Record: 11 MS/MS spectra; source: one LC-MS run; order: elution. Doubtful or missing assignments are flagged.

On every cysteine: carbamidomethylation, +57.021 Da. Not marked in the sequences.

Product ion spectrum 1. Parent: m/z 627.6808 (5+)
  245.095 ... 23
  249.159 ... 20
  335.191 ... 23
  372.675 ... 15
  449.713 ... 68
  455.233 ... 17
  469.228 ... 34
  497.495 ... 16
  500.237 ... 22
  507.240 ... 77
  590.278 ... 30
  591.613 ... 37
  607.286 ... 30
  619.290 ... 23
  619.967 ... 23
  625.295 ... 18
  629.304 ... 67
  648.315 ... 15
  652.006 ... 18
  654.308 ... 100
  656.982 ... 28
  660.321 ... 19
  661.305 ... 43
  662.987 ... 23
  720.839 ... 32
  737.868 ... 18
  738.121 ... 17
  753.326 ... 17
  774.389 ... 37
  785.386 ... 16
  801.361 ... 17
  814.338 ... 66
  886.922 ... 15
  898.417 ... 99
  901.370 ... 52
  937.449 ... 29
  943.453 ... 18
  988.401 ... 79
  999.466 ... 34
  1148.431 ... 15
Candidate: LPM[+15.9949]PNLKDELHHSGWNTCSSCFGDSTK 0.90
Formula: C132H200N38O45S3
Monoisotopic mass: 3133.3692 Da
Matched intensity: 40%
Backbone bonds with an ion: 9 of 26
Protein match: Methanethiol oxidase (SELENBP1, Q13228)
Precursor neutral mass: 3133.368 Da
Residues whose order the peaks leave open: L1-P4, N5-N16, G23-D24, S25-K27
What each peak is:
  245.095 ... 23 unknown
  249.159 ... 20 unknown
  335.191 ... 23 y_3+
  372.675 ... 15 unknown
  449.713 ... 68 unknown
  455.233 ... 17 b_4+
  469.228 ... 34 unknown
  497.495 ... 16 unknown
  500.237 ... 22 unknown
  507.240 ... 77 y_5+
  590.278 ... 30 unknown
  591.613 ... 37 unknown
  607.286 ... 30 unknown
  619.290 ... 23 unknown
  619.967 ... 23 unknown
  625.295 ... 18 unknown
  629.304 ... 67 b_16+++
  648.315 ... 15 unknown
  652.006 ... 18 unknown
  654.308 ... 100 y_6+
  656.982 ... 28 unknown
  660.321 ... 19 unknown
  661.305 ... 43 unknown
  662.987 ... 23 b_17+++
  720.839 ... 32 unknown
  737.868 ... 18 unknown
  738.121 ... 17 unknown
  753.326 ... 17 unknown
  774.389 ... 37 unknown
  785.386 ... 16 unknown
  801.361 ... 17 unknown
  814.338 ... 66 y_7+
  886.922 ... 15 unknown
  898.417 ... 99 unknown
  901.370 ... 52 y_8+
  937.449 ... 29 unknown
  943.453 ... 18 b_16++
  988.401 ... 79 y_9+
  999.466 ... 34 unknown
  1148.431 ... 15 y_10+
Likely co-fragmented peptide: ALSDHHIYLEGTLLKPNMVTPGHACTQK (5+, m/z 627.12): y_5+ at 607.286, b_6+ at 661.305, b_7+ at 774.389, y_7+ at 801.361, y_8+ at 898.417, b_8+ at 937.449, y_9+ at 999.466

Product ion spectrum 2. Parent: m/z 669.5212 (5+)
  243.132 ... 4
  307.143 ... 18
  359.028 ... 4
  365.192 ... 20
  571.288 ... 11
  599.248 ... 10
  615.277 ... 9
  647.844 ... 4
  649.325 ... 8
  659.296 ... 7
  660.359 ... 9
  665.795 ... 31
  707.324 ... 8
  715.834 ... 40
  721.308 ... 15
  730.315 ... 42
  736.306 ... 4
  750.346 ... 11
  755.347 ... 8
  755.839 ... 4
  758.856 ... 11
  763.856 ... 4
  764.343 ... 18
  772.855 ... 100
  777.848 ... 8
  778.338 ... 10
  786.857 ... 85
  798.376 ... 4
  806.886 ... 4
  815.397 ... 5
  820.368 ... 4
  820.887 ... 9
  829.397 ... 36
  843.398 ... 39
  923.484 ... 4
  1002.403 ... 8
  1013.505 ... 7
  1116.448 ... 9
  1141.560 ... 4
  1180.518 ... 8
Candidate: LNHPVTHVDQSSDNIIIETLNHEHYECK via the M+1 peak 0.90
Formula: C143H220N42O49S
Monoisotopic mass: 3341.5735 Da
Matched intensity: 85%
Backbone bonds with an ion: 14 of 27
Protein match: Amine oxidase [flavin-containing] A (MAOA, P21397)
Precursor neutral mass: 3342.570 Da (M+1 peak)
Residues whose order the peaks leave open: L1-H3, P4-D9, S11-D13, T19-L20, H22-E23, Y25-E26, C27-K28
What each peak is:
  243.132 ... 4 internal-IE
  307.143 ... 18 y_2+
  359.028 ... 4 unknown
  365.192 ... 20 b_3+
  571.288 ... 11 b_10++
  599.248 ... 10 y_4+
  615.277 ... 9 unknown
  647.844 ... 4 unknown
  649.325 ... 8 internal-PVTHVD
  659.296 ... 7 unknown
  660.359 ... 9 unknown
  665.795 ... 31 y_10++
  707.324 ... 8 b_13-NH3++
  715.834 ... 40 b_13++
  721.308 ... 15 y_11-H2O++
  730.315 ... 42 y_11++
  736.306 ... 4 y_5+
  750.346 ... 11 unknown
  755.347 ... 8 unknown
  755.839 ... 4 unknown
  758.856 ... 11 unknown
  763.856 ... 4 b_14-H2O++
  764.343 ... 18 b_14-NH3++
  772.855 ... 100 b_14++
  777.848 ... 8 y_12-H2O++
  778.338 ... 10 y_12-NH3++
  786.857 ... 85 y_12++
  798.376 ... 4 unknown
  806.886 ... 4 unknown
  815.397 ... 5 unknown
  820.368 ... 4 unknown
  820.887 ... 9 b_15-NH3++
  829.397 ... 36 b_15++
  843.398 ... 39 y_13++
  923.484 ... 4 unknown
  1002.403 ... 8 y_7+
  1013.505 ... 7 b_9+
  1116.448 ... 9 y_8+
  1141.560 ... 4 unknown
  1180.518 ... 8 unknown

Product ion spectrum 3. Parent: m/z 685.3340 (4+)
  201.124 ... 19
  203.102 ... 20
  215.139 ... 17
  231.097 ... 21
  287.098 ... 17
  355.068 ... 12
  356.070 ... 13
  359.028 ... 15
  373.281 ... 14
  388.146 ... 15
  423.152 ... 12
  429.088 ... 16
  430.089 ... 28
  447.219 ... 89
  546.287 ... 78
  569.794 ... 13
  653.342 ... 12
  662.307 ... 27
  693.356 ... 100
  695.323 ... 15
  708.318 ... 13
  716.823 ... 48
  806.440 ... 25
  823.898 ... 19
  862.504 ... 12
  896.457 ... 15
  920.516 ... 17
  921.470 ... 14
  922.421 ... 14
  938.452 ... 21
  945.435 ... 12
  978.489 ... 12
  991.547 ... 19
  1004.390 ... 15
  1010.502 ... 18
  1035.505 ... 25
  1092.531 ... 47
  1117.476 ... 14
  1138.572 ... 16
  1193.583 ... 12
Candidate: ISN[+0.9840]SRHTVNYGSDLTGGGDLFVGNEK 0.80 / ISNSRHTVN[+0.9840]YGSDLTGGGDLFVGNEK 0.20
These differ only in where the modification sits.
Protein match: Keratin, type I cytoskeletal 20 (KRT20, P35900)
Precursor neutral mass: 2737.307 Da
What each peak is (first sequence):
  201.124 ... 19 b_2+
  203.102 ... 20 unknown
  215.139 ... 17 internal-LT
  231.097 ... 21 unknown
  287.098 ... 17 internal-GGGD
  355.068 ... 12 unknown
  356.070 ... 13 unknown
  359.028 ... 15 unknown
  373.281 ... 14 unknown
  388.146 ... 15 unknown
  423.152 ... 12 internal-YGSD
  429.088 ... 16 unknown
  430.089 ... 28 unknown
  447.219 ... 89 y_4+
  546.287 ... 78 y_5+
  569.794 ... 13 unknown
  653.342 ... 12 unknown
  662.307 ... 27 unknown
  693.356 ... 100 y_6+
  695.323 ... 15 unknown
  708.318 ... 13 b_13-NH3++
  716.823 ... 48 b_13++
  806.440 ... 25 y_7+
  823.898 ... 19 b_15++
  862.504 ... 12 unknown
  896.457 ... 15 b_8+
  920.516 ... 17 unknown
  921.470 ... 14 y_8+
  922.421 ... 14 unknown
  938.452 ... 21 unknown
  945.435 ... 12 unknown
  978.489 ... 12 y_9+
  991.547 ... 19 unknown
  1004.390 ... 15 unknown
  1010.502 ... 18 b_9+
  1035.505 ... 25 y_10+
  1092.531 ... 47 y_11+
  1117.476 ... 14 unknown
  1138.572 ... 16 unknown
  1193.583 ... 12 y_12+

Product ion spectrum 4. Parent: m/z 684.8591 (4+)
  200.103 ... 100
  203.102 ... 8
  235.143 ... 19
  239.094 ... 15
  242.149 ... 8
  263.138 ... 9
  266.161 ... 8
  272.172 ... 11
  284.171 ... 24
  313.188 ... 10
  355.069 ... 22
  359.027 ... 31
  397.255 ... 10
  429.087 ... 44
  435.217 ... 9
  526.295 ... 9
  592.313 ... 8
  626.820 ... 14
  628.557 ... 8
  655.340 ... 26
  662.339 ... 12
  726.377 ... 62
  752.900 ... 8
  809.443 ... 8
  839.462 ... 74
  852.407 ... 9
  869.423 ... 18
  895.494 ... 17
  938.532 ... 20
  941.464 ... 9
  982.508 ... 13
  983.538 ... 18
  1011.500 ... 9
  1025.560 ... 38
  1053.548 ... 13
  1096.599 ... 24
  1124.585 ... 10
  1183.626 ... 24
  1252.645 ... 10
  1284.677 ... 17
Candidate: AQIQQFHSQIAAQTSASVLAEELHK via the M+1 peak 0.90
Formula: C119H191N35O39
Monoisotopic mass: 2734.4038 Da
Matched intensity: 62%
Backbone bonds with an ion: 15 of 24
Protein match: Kinectin (KTN1, Q86UP2)
Precursor neutral mass: 2735.407 Da (M+1 peak)
Residues whose order the peaks leave open: A1-Q2, Q4-A11, H24-K25
What each peak is:
  200.103 ... 100 b_2+
  203.102 ... 8 unknown
  235.143 ... 19 unknown
  239.094 ... 15 unknown
  242.149 ... 8 internal-QI
  263.138 ... 9 unknown
  266.161 ... 8 y_2-H2O+
  272.172 ... 11 unknown
  284.171 ... 24 y_2+
  313.188 ... 10 b_3+
  355.069 ... 22 unknown
  359.027 ... 31 unknown
  397.255 ... 10 y_3+
  429.087 ... 44 unknown
  435.217 ... 9 unknown
  526.295 ... 9 y_4+
  592.313 ... 8 y_11++
  626.820 ... 14 b_11++
  628.557 ... 8 unknown
  655.340 ... 26 y_5+
  662.339 ... 12 b_12++
  726.377 ... 62 y_6+
  752.900 ... 8 unknown
  809.443 ... 8 unknown
  839.462 ... 74 y_7+
  852.407 ... 9 unknown
  869.423 ... 18 unknown
  895.494 ... 17 unknown
  938.532 ... 20 y_8+
  941.464 ... 9 unknown
  982.508 ... 13 unknown
  983.538 ... 18 unknown
  1011.500 ... 9 unknown
  1025.560 ... 38 y_9+
  1053.548 ... 13 unknown
  1096.599 ... 24 y_10+
  1124.585 ... 10 unknown
  1183.626 ... 24 y_11+
  1252.645 ... 10 b_11+
  1284.677 ... 17 y_12+

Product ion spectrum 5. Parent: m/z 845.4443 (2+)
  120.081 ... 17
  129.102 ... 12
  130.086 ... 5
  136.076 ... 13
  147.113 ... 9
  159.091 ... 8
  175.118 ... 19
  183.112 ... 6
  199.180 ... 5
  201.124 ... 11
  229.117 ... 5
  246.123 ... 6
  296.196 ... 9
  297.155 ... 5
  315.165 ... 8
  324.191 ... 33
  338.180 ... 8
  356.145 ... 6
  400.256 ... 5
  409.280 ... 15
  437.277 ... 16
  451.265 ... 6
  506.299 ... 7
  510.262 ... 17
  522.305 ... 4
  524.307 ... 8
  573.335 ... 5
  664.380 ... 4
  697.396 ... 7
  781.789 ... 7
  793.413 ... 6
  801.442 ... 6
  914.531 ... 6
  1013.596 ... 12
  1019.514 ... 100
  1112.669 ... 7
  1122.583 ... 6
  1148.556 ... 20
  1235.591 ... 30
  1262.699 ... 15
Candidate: Q[+0.9840]VLLSEPEEAAALYR 0.55 / QVLLSEPEEAAALYR via the M+1 peak 0.35
Deamidation and a 13C precursor both add about 1 Da.
Protein match: Acylamino-acid-releasing enzyme (APEH, P13798)
Precursor neutral mass: 1688.874 Da
What each peak is (first sequence):
  120.081 ... 17 unknown
  129.102 ... 12 unknown
  130.086 ... 5 unknown
  136.076 ... 13 imm(Y)
  147.113 ... 9 unknown
  159.091 ... 8 unknown
  175.118 ... 19 y_1+
  183.112 ... 6 unknown
  199.180 ... 5 unknown
  201.124 ... 11 a_2+
  229.117 ... 5 b_2+
  246.123 ... 6 unknown
  296.196 ... 9 unknown
  297.155 ... 5 unknown
  315.165 ... 8 unknown
  324.191 ... 33 b_3-H2O+
  338.180 ... 8 y_2+
  356.145 ... 6 internal-EPE
  400.256 ... 5 unknown
  409.280 ... 15 unknown
  437.277 ... 16 b_4-H2O+
  451.265 ... 6 y_3+
  506.299 ... 7 unknown
  510.262 ... 17 y_9++
  522.305 ... 4 y_4+
  524.307 ... 8 b_5-H2O+
  573.335 ... 5 unknown
  664.380 ... 4 y_6+
  697.396 ... 7 unknown
  781.789 ... 7 unknown
  793.413 ... 6 y_7+
  801.442 ... 6 unknown
  914.531 ... 6 unknown
  1013.596 ... 12 unknown
  1019.514 ... 100 y_9+
  1112.669 ... 7 unknown
  1122.583 ... 6 unknown
  1148.556 ... 20 y_10+
  1235.591 ... 30 y_11+
  1262.699 ... 15 unknown

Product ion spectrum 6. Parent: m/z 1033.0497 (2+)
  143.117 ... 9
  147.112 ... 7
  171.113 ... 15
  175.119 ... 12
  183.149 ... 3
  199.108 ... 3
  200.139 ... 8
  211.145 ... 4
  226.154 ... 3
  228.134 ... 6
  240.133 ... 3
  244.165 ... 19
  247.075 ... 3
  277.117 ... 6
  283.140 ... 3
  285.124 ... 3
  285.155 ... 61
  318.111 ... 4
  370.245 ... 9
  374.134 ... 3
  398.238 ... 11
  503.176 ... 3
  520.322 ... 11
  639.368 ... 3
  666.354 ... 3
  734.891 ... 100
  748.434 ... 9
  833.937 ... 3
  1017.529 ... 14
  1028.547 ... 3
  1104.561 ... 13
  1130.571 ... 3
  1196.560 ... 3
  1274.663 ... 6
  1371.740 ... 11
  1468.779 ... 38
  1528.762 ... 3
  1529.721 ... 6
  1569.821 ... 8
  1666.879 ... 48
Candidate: GINLPTPPGLSPGDLDVFVR via the M+1 peak 0.90
Formula: C94H150N24O28
Monoisotopic mass: 2063.1051 Da
Matched intensity: 83%
Backbone bonds with an ion: 12 of 19
Protein match: Coiled-coil and C2 domain-containing protein 1A (CC2D1A, Q6P1N0)
Precursor neutral mass: 2064.085 Da (M+1 peak)
Residues whose order the peaks leave open: G1-I2, G9-L10, P12-D14, L15-D16, V17-V19
What each peak is:
  143.117 ... 9 a_2+
  147.112 ... 7 unknown
  171.113 ... 15 b_2+
  175.119 ... 12 y_1+
  183.149 ... 3 internal-LP-CO
  199.108 ... 3 internal-PT
  200.139 ... 8 internal-IN-CO
  211.145 ... 4 internal-LP
  226.154 ... 3 unknown
  228.134 ... 6 internal-IN
  240.133 ... 3 unknown
  244.165 ... 19 unknown
  247.075 ... 3 unknown
  277.117 ... 6 unknown
  283.140 ... 3 unknown
  285.124 ... 3 unknown
  285.155 ... 61 b_3+
  318.111 ... 4 unknown
  370.245 ... 9 a_4+
  374.134 ... 3 unknown
  398.238 ... 11 b_4+
  503.176 ... 3 unknown
  520.322 ... 11 y_4+
  639.368 ... 3 unknown
  666.354 ... 3 unknown
  734.891 ... 100 y_14++
  748.434 ... 9 y_6+
  833.937 ... 3 y_16++
  1017.529 ... 14 y_9+
  1028.547 ... 3 unknown
  1104.561 ... 13 y_10+
  1130.571 ... 3 unknown
  1196.560 ... 3 unknown
  1274.663 ... 6 y_12+
  1371.740 ... 11 y_13+
  1468.779 ... 38 y_14+
  1528.762 ... 3 unknown
  1529.721 ... 6 unknown
  1569.821 ... 8 y_15+
  1666.879 ... 48 y_16+

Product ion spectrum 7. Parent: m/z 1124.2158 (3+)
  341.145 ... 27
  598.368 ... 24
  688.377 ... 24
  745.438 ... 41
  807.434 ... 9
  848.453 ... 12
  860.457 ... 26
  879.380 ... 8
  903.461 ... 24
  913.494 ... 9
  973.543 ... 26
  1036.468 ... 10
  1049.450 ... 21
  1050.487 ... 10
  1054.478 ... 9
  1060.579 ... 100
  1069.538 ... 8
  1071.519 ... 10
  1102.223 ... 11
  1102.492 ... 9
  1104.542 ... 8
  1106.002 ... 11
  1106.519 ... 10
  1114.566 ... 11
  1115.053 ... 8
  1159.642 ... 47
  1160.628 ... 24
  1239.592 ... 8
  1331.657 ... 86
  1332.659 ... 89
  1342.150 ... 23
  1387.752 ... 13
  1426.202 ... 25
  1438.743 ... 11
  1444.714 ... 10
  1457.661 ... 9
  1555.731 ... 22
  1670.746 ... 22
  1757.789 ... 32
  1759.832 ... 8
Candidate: LGEGQFGEVHLCEVDSPQDLVSLDFPLNVR via the M+1 peak 0.80 / LGEGQFGEVHLCEVDSPQ[+0.9840]DLVSLDFPLNVR 0.05
Deamidation and a 13C precursor both add about 1 Da.
Protein match: Epithelial discoidin domain-containing receptor 1 (DDR1, Q08345)
Precursor neutral mass: 3369.626 Da (M+1 peak)
What each peak is (first sequence):
  341.145 ... 27 internal-PQD
  598.368 ... 24 y_5+
  688.377 ... 24 unknown
  745.438 ... 41 y_6+
  807.434 ... 9 unknown
  848.453 ... 12 unknown
  860.457 ... 26 y_7+
  879.380 ... 8 b_16++
  903.461 ... 24 unknown
  913.494 ... 9 unknown
  973.543 ... 26 y_8+
  1036.468 ... 10 b_10-H2O+
  1049.450 ... 21 b_19++
  1050.487 ... 10 unknown
  1054.478 ... 9 b_10+
  1060.579 ... 100 y_9+
  1069.538 ... 8 unknown
  1071.519 ... 10 unknown
  1102.223 ... 11 unknown
  1102.492 ... 9 unknown
  1104.542 ... 8 unknown
  1106.002 ... 11 b_20++
  1106.519 ... 10 unknown
  1114.566 ... 11 unknown
  1115.053 ... 8 unknown
  1159.642 ... 47 y_10+
  1160.628 ... 24 unknown
  1239.592 ... 8 unknown
  1331.657 ... 86 unknown
  1332.659 ... 89 y_23-NH3++
  1342.150 ... 23 unknown
  1387.752 ... 13 y_12+
  1426.202 ... 25 unknown
  1438.743 ... 11 unknown
  1444.714 ... 10 unknown
  1457.661 ... 9 unknown
  1555.731 ... 22 b_14+
  1670.746 ... 22 b_15+
  1757.789 ... 32 b_16+
  1759.832 ... 8 unknown

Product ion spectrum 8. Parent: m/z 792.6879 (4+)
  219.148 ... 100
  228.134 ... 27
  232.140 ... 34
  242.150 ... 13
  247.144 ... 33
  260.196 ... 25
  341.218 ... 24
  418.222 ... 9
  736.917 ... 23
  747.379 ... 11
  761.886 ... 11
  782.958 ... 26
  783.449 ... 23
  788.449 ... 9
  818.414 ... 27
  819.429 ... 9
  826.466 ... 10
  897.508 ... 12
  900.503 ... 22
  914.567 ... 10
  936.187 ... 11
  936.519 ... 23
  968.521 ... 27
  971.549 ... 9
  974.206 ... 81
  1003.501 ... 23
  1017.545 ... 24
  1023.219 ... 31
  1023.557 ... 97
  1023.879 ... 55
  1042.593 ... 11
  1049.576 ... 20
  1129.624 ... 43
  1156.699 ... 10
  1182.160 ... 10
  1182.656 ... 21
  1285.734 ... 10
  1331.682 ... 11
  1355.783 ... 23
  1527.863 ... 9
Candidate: VFDDLTLHKTDLEIQIEELNKDLALLK via the M+1 peak 0.90
Formula: C143H236N34O46
Monoisotopic mass: 3165.7173 Da
Matched intensity: 47%
Backbone bonds with an ion: 9 of 26
Protein match: Keratin, type I cytoskeletal 20 (KRT20, P35900)
Precursor neutral mass: 3166.722 Da (M+1 peak)
Residues whose order the peaks leave open: L5-L7, H8-K9, T10-I16, E18-L19, N20-L25, L26-K27
What each peak is:
  219.148 ... 100 a_2+
  228.134 ... 27 unknown
  232.140 ... 34 unknown
  242.150 ... 13 unknown
  247.144 ... 33 b_2+
  260.196 ... 25 y_2+
  341.218 ... 24 unknown
  418.222 ... 9 unknown
  736.917 ... 23 unknown
  747.379 ... 11 unknown
  761.886 ... 11 unknown
  782.958 ... 26 unknown
  783.449 ... 23 unknown
  788.449 ... 9 y_20+++
  818.414 ... 27 unknown
  819.429 ... 9 unknown
  826.466 ... 10 unknown
  897.508 ... 12 y_23+++
  900.503 ... 22 unknown
  914.567 ... 10 y_8+
  936.187 ... 11 unknown
  936.519 ... 23 unknown
  968.521 ... 27 unknown
  971.549 ... 9 unknown
  974.206 ... 81 y_25+++
  1003.501 ... 23 unknown
  1017.545 ... 24 unknown
  1023.219 ... 31 y_26+++
  1023.557 ... 97 y_26+++ iso1
  1023.879 ... 55 unknown
  1042.593 ... 11 unknown
  1049.576 ... 20 y_18++
  1129.624 ... 43 unknown
  1156.699 ... 10 y_10+
  1182.160 ... 10 y_20++
  1182.656 ... 21 y_20++ iso1
  1285.734 ... 10 y_11+
  1331.682 ... 11 unknown
  1355.783 ... 23 unknown
  1527.863 ... 9 unknown

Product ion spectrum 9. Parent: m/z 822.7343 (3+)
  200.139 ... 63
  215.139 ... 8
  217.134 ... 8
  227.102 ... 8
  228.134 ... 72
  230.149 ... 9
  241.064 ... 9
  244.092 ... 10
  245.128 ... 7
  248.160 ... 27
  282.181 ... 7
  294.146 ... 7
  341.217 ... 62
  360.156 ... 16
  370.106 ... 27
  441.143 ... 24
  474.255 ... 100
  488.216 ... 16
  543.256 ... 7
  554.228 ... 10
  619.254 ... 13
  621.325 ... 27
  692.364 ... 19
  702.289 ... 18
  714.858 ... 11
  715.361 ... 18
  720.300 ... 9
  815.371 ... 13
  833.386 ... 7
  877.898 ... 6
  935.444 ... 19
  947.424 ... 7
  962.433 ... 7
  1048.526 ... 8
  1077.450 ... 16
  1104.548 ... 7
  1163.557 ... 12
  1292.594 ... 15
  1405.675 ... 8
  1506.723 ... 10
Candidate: NLIPFDQMTIEDLNEAFPETK via the M+1 peak 0.90
Formula: C110H169N25O37S
Monoisotopic mass: 2464.1832 Da
Matched intensity: 73%
Backbone bonds with an ion: 12 of 20
Protein match: ATP synthase peripheral stalk subunit d, mitochondrial (ATP5PD, O75947)
Precursor neutral mass: 2465.181 Da (M+1 peak)
Residues whose order the peaks leave open: N1-L2, P4-M8, N14-E15, P18-E19, T20-K21
What each peak is:
  200.139 ... 63 a_2+
  215.139 ... 8 internal-TI
  217.134 ... 8 internal-PF-CO
  227.102 ... 8 internal-PE
  228.134 ... 72 b_2+
  230.149 ... 9 y_2-H2O+
  241.064 ... 9 unknown
  244.092 ... 10 internal-DQ
  245.128 ... 7 internal-PF
  248.160 ... 27 y_2+
  282.181 ... 7 unknown
  294.146 ... 7 unknown
  341.217 ... 62 b_3+
  360.156 ... 16 internal-PFD
  370.106 ... 27 unknown
  441.143 ... 24 unknown
  474.255 ... 100 y_4+
  488.216 ... 16 internal-PFDQ
  543.256 ... 7 unknown
  554.228 ... 10 unknown
  619.254 ... 13 internal-PFDQM
  621.325 ... 27 y_5+
  692.364 ... 19 y_6+
  702.289 ... 18 unknown
  714.858 ... 11 unknown
  715.361 ... 18 unknown
  720.300 ... 9 internal-PFDQMT
  815.371 ... 13 unknown
  833.386 ... 7 unknown
  877.898 ... 6 unknown
  935.444 ... 19 y_8+
  947.424 ... 7 unknown
  962.433 ... 7 unknown
  1048.526 ... 8 y_9+
  1077.450 ... 16 unknown
  1104.548 ... 7 unknown
  1163.557 ... 12 y_10+
  1292.594 ... 15 y_11+
  1405.675 ... 8 y_12+
  1506.723 ... 10 y_13+

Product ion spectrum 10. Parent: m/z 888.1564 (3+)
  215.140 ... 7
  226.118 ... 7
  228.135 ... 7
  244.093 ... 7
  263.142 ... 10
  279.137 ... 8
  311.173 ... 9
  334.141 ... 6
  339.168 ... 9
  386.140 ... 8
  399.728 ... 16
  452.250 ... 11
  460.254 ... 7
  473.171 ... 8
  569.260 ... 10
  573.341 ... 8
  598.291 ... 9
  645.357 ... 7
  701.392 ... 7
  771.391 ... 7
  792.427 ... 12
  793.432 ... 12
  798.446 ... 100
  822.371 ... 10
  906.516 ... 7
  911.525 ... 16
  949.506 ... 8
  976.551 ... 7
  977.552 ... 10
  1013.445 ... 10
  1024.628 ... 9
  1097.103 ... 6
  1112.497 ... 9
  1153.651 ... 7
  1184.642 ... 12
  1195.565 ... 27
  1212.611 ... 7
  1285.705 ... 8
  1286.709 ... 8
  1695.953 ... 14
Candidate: QGGLLVNFHPSILTCLLPQLTSPR via the M+1 peak 0.75 / Q[+0.9840]GGLLVNFHPSILTCLLPQLTSPR 0.15
Deamidation and a 13C precursor both add about 1 Da.
Protein match: Cullin-associated NEDD8-dissociated protein 1 (CAND1, Q86VP6)
Precursor neutral mass: 2661.447 Da (M+1 peak)
What each peak is (first sequence):
  215.140 ... 7 internal-LT
  226.118 ... 7 internal-PQ
  228.135 ... 7 internal-GGL
  244.093 ... 7 unknown
  263.142 ... 10 unknown
  279.137 ... 8 unknown
  311.173 ... 9 unknown
  334.141 ... 6 unknown
  339.168 ... 9 b_4-NH3+
  386.140 ... 8 unknown
  399.728 ... 16 y_7++
  452.250 ... 11 b_5-NH3+
  460.254 ... 7 y_4+
  473.171 ... 8 unknown
  569.260 ... 10 unknown
  573.341 ... 8 y_5+
  598.291 ... 9 unknown
  645.357 ... 7 unknown
  701.392 ... 7 y_6+
  771.391 ... 7 unknown
  792.427 ... 12 unknown
  793.432 ... 12 unknown
  798.446 ... 100 y_7+
  822.371 ... 10 unknown
  906.516 ... 7 unknown
  911.525 ... 16 y_8+
  949.506 ... 8 b_9-NH3+
  976.551 ... 7 unknown
  977.552 ... 10 unknown
  1013.445 ... 10 unknown
  1024.628 ... 9 y_9+
  1097.103 ... 6 y_19++
  1112.497 ... 9 unknown
  1153.651 ... 7 y_20++
  1184.642 ... 12 y_10+
  1195.565 ... 27 unknown
  1212.611 ... 7 unknown
  1285.705 ... 8 y_11+
  1286.709 ... 8 y_11+ iso1
  1695.953 ... 14 y_15+

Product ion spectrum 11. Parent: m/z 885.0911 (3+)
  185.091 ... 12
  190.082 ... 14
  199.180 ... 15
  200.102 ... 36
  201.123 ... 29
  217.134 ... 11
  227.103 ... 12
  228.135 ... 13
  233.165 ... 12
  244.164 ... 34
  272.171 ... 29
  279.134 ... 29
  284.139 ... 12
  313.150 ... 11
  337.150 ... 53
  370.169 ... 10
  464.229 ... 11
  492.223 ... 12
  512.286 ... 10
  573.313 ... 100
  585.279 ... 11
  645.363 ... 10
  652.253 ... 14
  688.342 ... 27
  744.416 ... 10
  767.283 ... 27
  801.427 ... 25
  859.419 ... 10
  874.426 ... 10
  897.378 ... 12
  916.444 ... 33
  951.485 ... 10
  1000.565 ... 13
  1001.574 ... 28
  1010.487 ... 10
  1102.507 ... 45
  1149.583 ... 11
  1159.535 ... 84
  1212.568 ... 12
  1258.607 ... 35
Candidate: QPPWCDPLGPFVVGGEDLDPFGPR via the M+1 peak 0.90
Formula: C122H174N30O35S
Monoisotopic mass: 2651.2479 Da
Matched intensity: 50%
Backbone bonds with an ion: 8 of 23
Protein match: Proteasome inhibitor PI31 subunit (PSMF1, Q92530)
Precursor neutral mass: 2652.251 Da (M+1 peak)
Residues whose order the peaks leave open: Q1-V12, G15-E16, P20-G22, P23-R24
What each peak is:
  185.091 ... 12 unknown
  190.082 ... 14 unknown
  199.180 ... 15 unknown
  200.102 ... 36 unknown
  201.123 ... 29 unknown
  217.134 ... 11 unknown
  227.103 ... 12 unknown
  228.135 ... 13 unknown
  233.165 ... 12 unknown
  244.164 ... 34 unknown
  272.171 ... 29 y_2+
  279.134 ... 29 unknown
  284.139 ... 12 internal-PW
  313.150 ... 11 unknown
  337.150 ... 53 unknown
  370.169 ... 10 unknown
  464.229 ... 11 unknown
  492.223 ... 12 b_4-NH3+
  512.286 ... 10 internal-PLGPF
  573.313 ... 100 y_5+
  585.279 ... 11 unknown
  645.363 ... 10 unknown
  652.253 ... 14 b_5-NH3+
  688.342 ... 27 y_6+
  744.416 ... 10 unknown
  767.283 ... 27 b_6-NH3+
  801.427 ... 25 y_7+
  859.419 ... 10 unknown
  874.426 ... 10 unknown
  897.378 ... 12 unknown
  916.444 ... 33 y_8+
  951.485 ... 10 unknown
  1000.565 ... 13 unknown
  1001.574 ... 28 unknown
  1010.487 ... 10 unknown
  1102.507 ... 45 y_10+
  1149.583 ... 11 unknown
  1159.535 ... 84 y_11+
  1212.568 ... 12 unknown
  1258.607 ... 35 y_12+

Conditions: The sample comes from Homo sapiens. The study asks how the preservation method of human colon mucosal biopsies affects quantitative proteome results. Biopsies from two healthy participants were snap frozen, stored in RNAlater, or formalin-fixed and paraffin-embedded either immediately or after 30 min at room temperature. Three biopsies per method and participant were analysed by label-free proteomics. Experimental condition: material: colon mucosal biopsy (sigmoid colon); clinical group: healthy; treatment: snap frozen; time: 0 min before stabilization; method: label-free nanoLC-MS/MS, Q Exactive Plus, positive HCD. Proteins were cut into peptides with trypsin. Fragmented by HCD.